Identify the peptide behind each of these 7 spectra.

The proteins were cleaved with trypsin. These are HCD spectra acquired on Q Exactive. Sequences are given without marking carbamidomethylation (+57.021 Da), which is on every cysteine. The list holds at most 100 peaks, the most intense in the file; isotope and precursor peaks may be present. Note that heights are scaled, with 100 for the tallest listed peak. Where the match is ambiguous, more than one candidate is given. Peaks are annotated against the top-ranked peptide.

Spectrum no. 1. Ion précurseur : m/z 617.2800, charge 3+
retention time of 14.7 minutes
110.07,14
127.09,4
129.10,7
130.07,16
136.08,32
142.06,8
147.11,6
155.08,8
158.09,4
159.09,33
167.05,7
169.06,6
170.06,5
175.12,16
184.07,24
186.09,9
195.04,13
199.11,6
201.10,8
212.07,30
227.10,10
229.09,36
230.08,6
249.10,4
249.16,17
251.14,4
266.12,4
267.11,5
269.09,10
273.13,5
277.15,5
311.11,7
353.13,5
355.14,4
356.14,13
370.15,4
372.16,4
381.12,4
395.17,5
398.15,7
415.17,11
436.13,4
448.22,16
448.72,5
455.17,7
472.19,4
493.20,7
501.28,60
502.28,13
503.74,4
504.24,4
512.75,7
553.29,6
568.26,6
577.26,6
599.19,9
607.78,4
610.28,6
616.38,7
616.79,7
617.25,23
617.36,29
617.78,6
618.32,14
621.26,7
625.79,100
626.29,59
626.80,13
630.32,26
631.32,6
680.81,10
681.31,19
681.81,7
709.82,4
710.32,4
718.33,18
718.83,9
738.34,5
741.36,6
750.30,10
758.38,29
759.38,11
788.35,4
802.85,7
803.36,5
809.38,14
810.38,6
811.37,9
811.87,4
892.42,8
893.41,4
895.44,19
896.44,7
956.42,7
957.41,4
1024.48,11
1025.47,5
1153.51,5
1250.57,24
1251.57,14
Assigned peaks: 175.12 = y1, 501.28 = y5, 251.14 = y5++, 630.32 = y6, 758.38 = y7, 895.44 = y8, 448.22 = y8++, 1024.48 = y9, 512.75 = y9++, 1153.51 = y10, 577.26 = y10++, 1250.57 = y11, 625.79 = y11++, 718.33 = y13++, 811.37 = y14++, 229.09 = b2, 415.17 = b3, 472.19 = b4, 158.09 = y1-NH3, 741.36 = y7-NH3, 503.74 = y9-H2O++, 568.26 = y10-H2O++, 680.81 = y12-H2O++, 681.31 = y12-NH3++, 709.82 = y13-NH3++, 212.07 = b2-NH3, 398.15 = b3-NH3, 455.17 = b4-NH3, 201.10 = a2, 186.09 = int. GQ, 199.11 = int. PE-CO, 227.10 = int. PE, 249.10 = int. EH-H2O, 266.12 = int. HQ, 267.11 = int. EH, 356.14 = int. PEE, 372.16 = int. WGQ, 395.17 = int. EHQ, 493.20 = int. PEEH, 621.26 = int. PEEHQ, 750.30 = int. PEEHQE, 110.07 = Imm-H, 159.09 = Imm-W, 448.72 = y8++ iso1, 502.28 = y5 iso1, 504.24 = y9-H2O++ iso1, 626.29 = y11++ iso1, 626.80 = y11++ iso2, 631.32 = y6 iso1, 681.81 = y12-NH3++ iso1, 710.32 = y13-NH3++ iso1, 718.83 = y13++ iso1, 759.38 = y7 iso1, 811.87 = y14++ iso1, 896.44 = y8 iso1, 1025.47 = y9 iso1, 1251.57 = y11 iso1
Match: NNWGQPEEHQEPSAAR 99%
Modified residues: none
Formula: C77H112N26O28
Monoisotopic mass: 1848.8139 Da
Mass error: +2.3 ppm
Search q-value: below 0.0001
Order not fixed by the main ion series: P12-A15

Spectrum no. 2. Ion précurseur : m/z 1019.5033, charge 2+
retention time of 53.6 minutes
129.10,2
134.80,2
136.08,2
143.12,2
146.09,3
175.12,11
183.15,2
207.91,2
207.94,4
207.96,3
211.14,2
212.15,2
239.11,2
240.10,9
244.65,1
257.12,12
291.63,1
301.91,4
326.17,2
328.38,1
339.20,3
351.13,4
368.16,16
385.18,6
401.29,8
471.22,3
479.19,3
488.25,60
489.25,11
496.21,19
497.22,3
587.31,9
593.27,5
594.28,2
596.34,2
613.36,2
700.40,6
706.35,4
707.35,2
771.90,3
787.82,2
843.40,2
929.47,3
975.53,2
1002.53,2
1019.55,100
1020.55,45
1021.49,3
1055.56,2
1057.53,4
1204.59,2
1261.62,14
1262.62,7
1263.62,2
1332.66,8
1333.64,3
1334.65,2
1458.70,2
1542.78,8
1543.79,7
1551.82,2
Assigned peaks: 175.12 = y1, 488.25 = y4, 587.31 = y5, 700.40 = y6, 929.47 = y8, 1057.53 = y9, 1204.59 = y10, 1261.62 = y11, 1332.66 = y12, 1542.78 = y14, 771.90 = y14++, 240.10 = b2, 368.16 = b3, 496.21 = b4, 593.27 = b5, 706.35 = b6, 471.22 = y4-NH3, 351.13 = b3-NH3, 479.19 = b4-NH3, 183.15 = int. PL-CO, 211.14 = int. PL, 257.12 = int. QQ, 339.20 = int. QPL, 385.18 = int. QQQ, 489.25 = y4 iso1, 497.22 = b4 iso1, 594.28 = b5 iso1, 707.35 = b6 iso1, 1262.62 = y11 iso1, 1263.62 = y11 iso2, 1543.79 = y14 iso1
Match: (-17.03)-QQQQPLAGFQNDIVPSER 99%
Modified residues: cyclisation to pyroglutamate on the N-terminus
Formula: C88H136N26O30
Monoisotopic mass: 2036.9916 Da
Mass error: +0.2 ppm
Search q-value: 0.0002
Order not fixed by the main ion series: Q1-Q2, N11-D12, P15-E17

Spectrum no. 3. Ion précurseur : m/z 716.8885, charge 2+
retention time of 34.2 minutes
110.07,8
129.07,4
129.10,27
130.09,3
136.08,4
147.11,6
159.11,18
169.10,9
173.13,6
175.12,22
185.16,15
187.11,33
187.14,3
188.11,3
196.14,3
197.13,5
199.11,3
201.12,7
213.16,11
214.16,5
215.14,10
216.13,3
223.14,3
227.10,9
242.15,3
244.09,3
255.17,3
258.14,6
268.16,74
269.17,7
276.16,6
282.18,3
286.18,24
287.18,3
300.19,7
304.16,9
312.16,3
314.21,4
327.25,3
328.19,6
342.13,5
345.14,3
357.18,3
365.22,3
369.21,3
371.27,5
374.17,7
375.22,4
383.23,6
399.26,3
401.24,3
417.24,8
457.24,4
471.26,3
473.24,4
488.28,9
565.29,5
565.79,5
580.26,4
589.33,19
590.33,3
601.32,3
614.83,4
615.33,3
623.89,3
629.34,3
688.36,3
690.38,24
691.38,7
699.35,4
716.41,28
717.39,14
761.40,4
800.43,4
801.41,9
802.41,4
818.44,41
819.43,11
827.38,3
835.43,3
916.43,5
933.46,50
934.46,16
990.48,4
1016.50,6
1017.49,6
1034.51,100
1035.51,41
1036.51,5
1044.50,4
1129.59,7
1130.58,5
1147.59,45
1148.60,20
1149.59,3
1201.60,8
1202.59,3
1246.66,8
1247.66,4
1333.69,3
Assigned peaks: 175.12 = y1, 304.16 = y2, 417.24 = y3, 488.28 = y4, 589.33 = y5, 690.38 = y6, 818.44 = y7, 933.46 = y8, 1034.51 = y9, 1147.59 = y10, 1246.66 = y11, 1333.69 = y12, 187.11 = b2, 286.18 = b3, 399.26 = b4, 800.43 = y7-H2O, 801.41 = y7-NH3, 916.43 = y8-NH3, 1016.50 = y9-H2O, 1017.49 = y9-NH3, 1129.59 = y10-H2O, 565.29 = y10-H2O++, 614.83 = y11-H2O++, 169.10 = b2-H2O, 268.16 = b3-H2O, 159.11 = a2, 371.27 = a4, 185.16 = int. VL-CO, 187.14 = int. LT-CO, 197.13 = int. LT-H2O, 213.16 = int. VL, 215.14 = int. LT, 244.09 = int. DQ, 282.18 = int. SVL-H2O, 300.19 = int. SVL, 314.21 = int. VLT, 345.14 = int. TDQ, 401.24 = int. SVLT, 188.11 = b2 iso1, 269.17 = b3-H2O iso1, 287.18 = b3 iso1, 565.79 = y10-H2O++ iso1, 590.33 = y5 iso1, 615.33 = y11-H2O++ iso1, 691.38 = y6 iso1, 802.41 = y7-NH3 iso1, 819.43 = y7 iso1, 934.46 = y8 iso1, 1035.51 = y9 iso1, 1036.51 = y9 iso2, 1148.60 = y10 iso1, 1149.59 = y10 iso2, 1247.66 = y11 iso1
Match: VSVLTDQTTALER 99%
Modified residues: none
Formula: C60H105N17O23
Monoisotopic mass: 1431.7569 Da
Mass error: +3.9 ppm
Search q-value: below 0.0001
Order not fixed by the main ion series: none

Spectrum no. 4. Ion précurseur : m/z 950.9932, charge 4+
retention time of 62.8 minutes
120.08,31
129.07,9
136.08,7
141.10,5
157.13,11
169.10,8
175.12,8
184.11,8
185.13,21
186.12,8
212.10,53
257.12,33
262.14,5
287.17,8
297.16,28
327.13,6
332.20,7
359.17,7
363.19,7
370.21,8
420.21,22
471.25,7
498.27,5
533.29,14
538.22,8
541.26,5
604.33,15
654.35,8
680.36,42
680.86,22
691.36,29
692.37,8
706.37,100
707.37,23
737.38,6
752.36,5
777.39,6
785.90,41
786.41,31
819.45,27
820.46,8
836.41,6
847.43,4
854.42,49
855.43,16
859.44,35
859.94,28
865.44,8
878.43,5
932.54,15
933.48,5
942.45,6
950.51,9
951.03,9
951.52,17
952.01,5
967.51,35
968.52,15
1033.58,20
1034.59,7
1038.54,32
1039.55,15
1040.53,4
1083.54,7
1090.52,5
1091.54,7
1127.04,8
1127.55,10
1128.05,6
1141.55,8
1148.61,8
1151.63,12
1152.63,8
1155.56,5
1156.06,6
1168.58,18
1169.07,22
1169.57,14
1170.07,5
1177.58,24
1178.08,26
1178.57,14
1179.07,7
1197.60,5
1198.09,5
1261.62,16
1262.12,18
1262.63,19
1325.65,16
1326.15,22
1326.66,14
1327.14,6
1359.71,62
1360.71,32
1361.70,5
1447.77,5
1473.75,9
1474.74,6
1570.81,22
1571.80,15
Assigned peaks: 262.14 = y2, 363.19 = y3, 420.21 = y4, 533.29 = y5, 604.33 = y6, 691.36 = y7, 854.42 = y8, 967.51 = y9, 1038.54 = y10, 1151.63 = y11, 1447.77 = y14, 129.07 = b2, 257.12 = b3, 370.21 = b4, 471.25 = b5, 1091.54 = b21++, 1127.04 = b22++, 1177.58 = b23++, 1261.62 = b25++, 1325.65 = b26++, 836.41 = y8-H2O, 1570.81 = y30-H2O++, 297.16 = int. PAQ, 120.08 = Imm-F, 136.08 = Imm-Y, 692.37 = y7 iso1, 855.43 = y8 iso1, 968.52 = y9 iso1, 1039.55 = y10 iso1, 1127.55 = b22++ iso1, 1128.05 = b22++ iso2, 1152.63 = y11 iso1, 1178.08 = b23++ iso1, 1262.12 = b25++ iso1, 1262.63 = b25++ iso2, 1326.15 = b26++ iso1, 1326.66 = b26++ iso2
Match: GAQLTGDNFIQHVYTAVHGTAATPAQLALYSALGTDK 90%
Modified residues: none
Formula: C169H262N46O54
Monoisotopic mass: 3799.9170 Da
Mass error: +7.0 ppm
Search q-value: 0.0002
Order not fixed by the main ion series: G1-A2, G6-A21, P24-A25, D36-K37

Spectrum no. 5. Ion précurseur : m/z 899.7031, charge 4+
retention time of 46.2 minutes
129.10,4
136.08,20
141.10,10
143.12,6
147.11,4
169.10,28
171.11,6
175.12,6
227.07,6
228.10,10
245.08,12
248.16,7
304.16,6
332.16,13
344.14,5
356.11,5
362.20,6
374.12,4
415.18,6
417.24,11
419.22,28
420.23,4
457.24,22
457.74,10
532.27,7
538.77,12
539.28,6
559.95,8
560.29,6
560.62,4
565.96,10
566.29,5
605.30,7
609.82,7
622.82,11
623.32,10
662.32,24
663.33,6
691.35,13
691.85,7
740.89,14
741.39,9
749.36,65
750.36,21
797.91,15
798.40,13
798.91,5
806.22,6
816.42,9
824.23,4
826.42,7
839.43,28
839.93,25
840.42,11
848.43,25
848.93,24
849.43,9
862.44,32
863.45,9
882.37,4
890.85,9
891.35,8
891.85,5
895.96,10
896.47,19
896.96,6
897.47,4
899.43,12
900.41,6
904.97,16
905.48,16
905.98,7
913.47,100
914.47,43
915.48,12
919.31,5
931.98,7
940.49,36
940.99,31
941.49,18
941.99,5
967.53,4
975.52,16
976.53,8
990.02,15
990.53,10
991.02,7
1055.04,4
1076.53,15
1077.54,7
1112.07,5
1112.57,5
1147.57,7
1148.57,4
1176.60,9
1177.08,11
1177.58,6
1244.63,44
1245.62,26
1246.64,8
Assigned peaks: 175.12 = y1, 304.16 = y2, 417.24 = y3, 532.27 = y4, 816.42 = y7, 913.47 = y8, 457.24 = y8++, 1076.53 = y9, 538.77 = y9++, 1147.57 = y10, 1244.63 = y11, 622.82 = y11++, 967.53 = b12, 609.82 = b14++, 691.35 = b15++, 740.89 = b16++, 797.91 = b17++, 848.43 = b18++, 565.96 = b18+++, 904.97 = b19++, 940.49 = b20++, 990.02 = b21++, 1112.07 = b23++, 1176.60 = b24++, 169.10 = b2-NH3, 839.43 = b18-H2O++, 895.96 = b19-H2O++, 896.47 = b19-NH3++, 931.98 = b20-NH3++, 143.12 = int. VA-CO, 171.11 = int. VA, 227.07 = int. ED-H2O, 245.08 = int. ED, 332.16 = int. PAY, 344.14 = int. VED, 356.11 = int. EDE-H2O, 374.12 = int. EDE, 415.18 = int. AVED, 136.08 = Imm-Y, 457.74 = y8++ iso1, 539.28 = y9++ iso1, 566.29 = b18+++ iso1, 623.32 = y11++ iso1, 691.85 = b15++ iso1, 741.39 = b16++ iso1, 798.40 = b17++ iso1, 798.91 = b17++ iso2, 839.93 = b18-H2O++ iso1, 840.42 = b18-H2O++ iso2, 848.93 = b18++ iso1, 849.43 = b18++ iso2, 896.96 = b19-NH3++ iso1, 897.47 = b19-NH3++ iso2, 905.48 = b19++ iso1, 905.98 = b19++ iso2, 914.47 = y8 iso1, 915.48 = y8 iso2, 940.99 = b20++ iso1, 941.49 = b20++ iso2, 941.99 = b20++ iso3, 990.53 = b21++ iso1, 991.02 = b21++ iso2, 1077.54 = y9 iso1, 1112.57 = b23++ iso1, 1148.57 = y10 iso1, 1245.62 = y11 iso1, 1246.64 = y11 iso2
Match: KGGVNVAAGAAAHNYVNTIAVEDEPAYPGNLDLER 99%
Modified residues: none
Formula: C156H243N45O53
Monoisotopic mass: 3594.7703 Da
Mass error: +3.6 ppm
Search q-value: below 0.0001
Order not fixed by the main ion series: K1-A12, H13-N14, E22-D23, G29-L31

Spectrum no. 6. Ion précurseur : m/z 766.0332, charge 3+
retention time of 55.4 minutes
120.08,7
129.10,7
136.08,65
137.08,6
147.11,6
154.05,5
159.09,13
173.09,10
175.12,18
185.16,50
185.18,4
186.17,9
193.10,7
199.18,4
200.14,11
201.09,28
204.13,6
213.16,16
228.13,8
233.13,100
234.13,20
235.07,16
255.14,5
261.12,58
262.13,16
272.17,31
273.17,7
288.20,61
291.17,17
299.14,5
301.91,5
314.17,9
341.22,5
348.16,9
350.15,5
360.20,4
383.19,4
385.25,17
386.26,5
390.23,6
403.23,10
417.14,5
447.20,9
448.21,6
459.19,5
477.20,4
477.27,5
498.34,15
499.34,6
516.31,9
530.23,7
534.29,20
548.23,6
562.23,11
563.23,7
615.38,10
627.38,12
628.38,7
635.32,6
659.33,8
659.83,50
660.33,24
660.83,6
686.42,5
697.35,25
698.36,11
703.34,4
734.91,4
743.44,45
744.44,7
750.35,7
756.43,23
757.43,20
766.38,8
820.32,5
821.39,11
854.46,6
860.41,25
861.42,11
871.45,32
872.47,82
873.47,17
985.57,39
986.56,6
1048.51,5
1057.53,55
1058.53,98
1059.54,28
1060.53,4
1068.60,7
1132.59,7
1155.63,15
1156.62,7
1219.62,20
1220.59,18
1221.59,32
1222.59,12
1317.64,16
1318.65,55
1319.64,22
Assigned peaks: 147.11 = y1, 204.13 = y2, 291.17 = y3, 390.23 = y4, 477.27 = y5, 534.29 = y6, 697.35 = y7, 860.41 = y8, 228.13 = b2, 341.22 = b3, 703.34 = b6, 129.10 = y1-H2O, 200.14 = a2, 136.08 = Imm-Y, 137.08 = Imm-Y iso1, 698.36 = y7 iso1, 861.42 = y8 iso1
Match: NLLNM(+15.99)TLGYDDGLYYGSVSGK 90%
Modified residues: oxidation on M5
Formula: C101H154N24O35S
Monoisotopic mass: 2295.0729 Da
Mass error: +2.1 ppm
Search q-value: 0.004
Order not fixed by the main ion series: N1-L2, N4-T6, L7-L13

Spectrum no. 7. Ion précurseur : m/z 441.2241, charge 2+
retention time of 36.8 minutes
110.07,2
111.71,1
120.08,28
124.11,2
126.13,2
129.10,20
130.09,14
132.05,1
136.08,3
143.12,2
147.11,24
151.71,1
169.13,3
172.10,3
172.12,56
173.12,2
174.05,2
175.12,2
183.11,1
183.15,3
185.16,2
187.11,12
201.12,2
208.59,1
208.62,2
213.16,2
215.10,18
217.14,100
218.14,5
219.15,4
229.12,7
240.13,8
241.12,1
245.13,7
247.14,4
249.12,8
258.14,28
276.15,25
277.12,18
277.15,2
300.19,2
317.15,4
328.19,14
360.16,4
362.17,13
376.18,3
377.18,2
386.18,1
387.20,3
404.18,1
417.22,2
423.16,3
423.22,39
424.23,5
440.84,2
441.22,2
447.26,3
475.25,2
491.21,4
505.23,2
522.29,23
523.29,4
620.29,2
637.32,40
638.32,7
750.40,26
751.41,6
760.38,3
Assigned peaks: 147.11 = y1, 276.15 = y2, 423.22 = y3, 522.29 = y4, 637.32 = y5, 750.40 = y6, 245.13 = b2, 360.16 = b3, 129.10 = y1-H2O, 130.09 = y1-NH3, 258.14 = y2-H2O, 620.29 = y5-NH3, 217.14 = a2, 441.22 = precursor++, 187.11 = int. DV-CO, 201.12 = int. LD-CO, 215.10 = int. DV, 219.15 = int. VF-CO, 229.12 = int. LD, 247.14 = int. VF, 249.12 = int. FE-CO, 277.12 = int. FE, 328.19 = int. LDV, 362.17 = int. DVF, 376.18 = int. VFE, 475.25 = int. LDVF, 491.21 = int. DVFE, 120.08 = Imm-F, 218.14 = a2 iso1, 424.23 = y3 iso1, 523.29 = y4 iso1, 638.32 = y5 iso1, 751.41 = y6 iso1
Match: MLDVFEK 99%
Modified residues: none
Formula: C40H64N8O12S
Monoisotopic mass: 880.4364 Da
Mass error: -3.2 ppm
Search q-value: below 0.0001
Order not fixed by the main ion series: none